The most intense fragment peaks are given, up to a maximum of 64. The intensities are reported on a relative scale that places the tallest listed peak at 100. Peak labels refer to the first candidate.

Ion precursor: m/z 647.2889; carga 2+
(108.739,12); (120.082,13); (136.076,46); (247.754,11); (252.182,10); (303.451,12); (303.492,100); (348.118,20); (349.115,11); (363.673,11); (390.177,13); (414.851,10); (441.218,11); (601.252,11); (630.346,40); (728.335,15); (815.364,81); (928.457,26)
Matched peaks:
y_3 441.218
y_6 728.335
y_7 815.364
y_8 928.457
b_3-H2O 348.118
Y immonium 136.076
Potential peptides:
1. DSYISGTEHER | 90%
Modified residues: none
Formula: C53H80N16O22
Monoisotopic mass: 1292.5633 Da
Precursor error: -0.0 ppm
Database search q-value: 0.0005
Precursor neutral mass: 1292.563 Da
Order not shown by the fragments: D1-Y3, G6-E8, H9-R11

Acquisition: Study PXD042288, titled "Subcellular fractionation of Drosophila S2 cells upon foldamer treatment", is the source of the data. The sample was prepared from Drosophila melanogaster. Sample conditions: material: cultured cells; medium: Schneider's Drosophila medium; time: 48 h. The sample was digested using trypsin. Precursors were fragmented using HCD; instrument: Q Exactive HF.